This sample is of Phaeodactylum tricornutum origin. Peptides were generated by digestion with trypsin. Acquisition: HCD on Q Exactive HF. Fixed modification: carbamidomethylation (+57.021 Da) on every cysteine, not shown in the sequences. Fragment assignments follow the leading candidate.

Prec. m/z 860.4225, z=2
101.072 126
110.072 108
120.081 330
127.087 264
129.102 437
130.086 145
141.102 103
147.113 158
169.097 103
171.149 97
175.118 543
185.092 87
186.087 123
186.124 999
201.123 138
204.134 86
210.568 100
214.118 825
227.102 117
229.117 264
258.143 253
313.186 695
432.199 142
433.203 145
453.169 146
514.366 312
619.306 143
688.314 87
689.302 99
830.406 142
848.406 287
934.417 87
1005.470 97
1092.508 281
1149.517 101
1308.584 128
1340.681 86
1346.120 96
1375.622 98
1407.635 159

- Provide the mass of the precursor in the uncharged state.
  Evaluating 2 × (m/z − 1.00728) gives 1718.830 Da.

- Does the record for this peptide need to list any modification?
  Modifications to report: none.

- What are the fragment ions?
  y1 +K at 147.11; y4 +NGD at 433.20; y6 +SV at 619.31; y10 at 1005.47; y11 +S at 1092.51; y13 +SE at 1308.58; y14 +V at 1407.64; b2 +NV at 214.12; b3 +V at 313.19; y1-H2O at 129.10; y1-NH3 at 130.09; a2 at 186.12; internal-DL-CO at 201.12; internal-DL at 229.12

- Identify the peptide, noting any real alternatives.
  {"NVVVSESGDLTSVNGDK": "99%"}

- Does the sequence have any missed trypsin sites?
  None present.

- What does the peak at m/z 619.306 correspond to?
  Ion: y6. m/z: 619.306. Corresponds to the last 6 residues (SVNGDK), charge 1+.

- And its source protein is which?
  Uncharacterized protein (PTTT1_LOCUS55612, A0A8J9THA9), residues 635 to 651.